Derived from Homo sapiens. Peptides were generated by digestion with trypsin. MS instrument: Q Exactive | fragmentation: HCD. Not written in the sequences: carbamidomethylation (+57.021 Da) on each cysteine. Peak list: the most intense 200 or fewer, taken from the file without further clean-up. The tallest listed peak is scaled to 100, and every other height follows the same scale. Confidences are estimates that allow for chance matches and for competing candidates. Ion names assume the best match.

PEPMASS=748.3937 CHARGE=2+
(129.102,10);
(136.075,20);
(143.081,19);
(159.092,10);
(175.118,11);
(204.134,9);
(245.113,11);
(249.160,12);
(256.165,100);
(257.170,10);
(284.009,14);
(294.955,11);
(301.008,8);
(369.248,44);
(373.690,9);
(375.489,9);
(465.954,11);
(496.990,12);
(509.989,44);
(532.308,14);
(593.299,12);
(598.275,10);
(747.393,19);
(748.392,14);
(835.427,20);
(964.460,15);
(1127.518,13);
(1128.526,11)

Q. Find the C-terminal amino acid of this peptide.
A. Lysine, K.

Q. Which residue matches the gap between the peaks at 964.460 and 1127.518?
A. Between the peaks lies a gap of 163.058, matching tyrosine (Y), for which the residue mass is 163.063.

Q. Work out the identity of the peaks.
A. 129.102 (y1-H2O); 136.075 (Imm-Y); 143.081 (b1); 204.134 (y2); 256.165 (b2); 257.170 (b2 iso1); 369.248 (b3); 532.308 (b4); 593.299 (y5); 748.392 (precursor++); 835.427 (y7); 964.460 (y8); 1127.518 (y9); 1128.526 (y9 iso1)

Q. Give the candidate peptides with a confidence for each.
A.
1) [Carbamyl]-VILYELENFQGK (confidence 0.90)